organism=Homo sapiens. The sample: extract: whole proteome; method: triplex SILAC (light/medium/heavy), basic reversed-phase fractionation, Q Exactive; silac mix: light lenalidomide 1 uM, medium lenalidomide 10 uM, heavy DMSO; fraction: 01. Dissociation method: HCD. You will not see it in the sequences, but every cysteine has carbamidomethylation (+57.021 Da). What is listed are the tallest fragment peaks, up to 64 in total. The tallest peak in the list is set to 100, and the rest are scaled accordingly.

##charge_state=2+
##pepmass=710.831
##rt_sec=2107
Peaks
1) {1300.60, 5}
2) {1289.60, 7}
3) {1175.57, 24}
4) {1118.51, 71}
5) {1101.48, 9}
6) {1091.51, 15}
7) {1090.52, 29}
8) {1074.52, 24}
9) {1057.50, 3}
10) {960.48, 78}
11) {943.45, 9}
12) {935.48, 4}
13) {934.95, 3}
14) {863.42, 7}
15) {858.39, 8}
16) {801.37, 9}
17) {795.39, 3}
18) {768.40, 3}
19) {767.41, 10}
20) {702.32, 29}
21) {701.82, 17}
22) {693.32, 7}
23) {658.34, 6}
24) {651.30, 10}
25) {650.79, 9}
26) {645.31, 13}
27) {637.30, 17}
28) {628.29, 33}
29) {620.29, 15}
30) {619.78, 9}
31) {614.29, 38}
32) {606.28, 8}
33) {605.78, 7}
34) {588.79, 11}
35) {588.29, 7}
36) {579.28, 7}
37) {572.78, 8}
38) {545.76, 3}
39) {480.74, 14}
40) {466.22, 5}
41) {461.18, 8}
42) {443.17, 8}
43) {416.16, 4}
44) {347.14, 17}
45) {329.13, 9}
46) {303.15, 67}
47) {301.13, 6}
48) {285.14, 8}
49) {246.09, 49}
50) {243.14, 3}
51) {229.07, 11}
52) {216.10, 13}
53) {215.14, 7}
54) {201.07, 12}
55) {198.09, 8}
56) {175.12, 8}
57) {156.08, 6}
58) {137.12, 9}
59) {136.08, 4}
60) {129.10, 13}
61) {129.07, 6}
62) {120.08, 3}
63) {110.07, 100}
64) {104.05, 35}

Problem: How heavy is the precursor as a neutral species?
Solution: Mass (neutral) 1419.647 Da, computed as (m/z − 1.00728) × 2.

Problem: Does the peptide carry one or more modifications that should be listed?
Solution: No reportable modification.

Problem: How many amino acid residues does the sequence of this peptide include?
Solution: Number of residues: 12.

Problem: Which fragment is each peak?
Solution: 104.05 (immonium M), 110.07 (immonium H), 120.08 (immonium F), 136.08 (immonium Y), 198.09 (NT-H2O internal), 216.10 (NT internal), 229.07 (b2-NH3+), 246.09 (b2+), 285.14 (y2-H2O+), 301.13 (YH internal), 303.15 (y2+), 329.13 (b3-H2O+), 347.14 (b3+), 443.17 (b4-H2O+), 461.18 (b4+), 480.74 (y8++), 579.28 (y10-H2O++), 588.29 (y10++), 619.78 (b11-NH3++), 620.29 (y5+), 628.29 (b11++), 645.31 (y11++), 658.34 (PSRGPY internal), 701.82 (prec-H2O++), 702.32 (prec-NH3++), 801.37 (b7+), 858.39 (b8+), 863.42 (y7+), 943.45 (y8-NH3+), 960.48 (y8+), 1057.50 (y9-NH3+), 1074.52 (y9+), 1090.52 (a10+), 1101.48 (b10-NH3+), 1118.51 (b10+), 1175.57 (y10+)

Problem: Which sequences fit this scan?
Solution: {"MNTNPSRGPYHF": "99%"}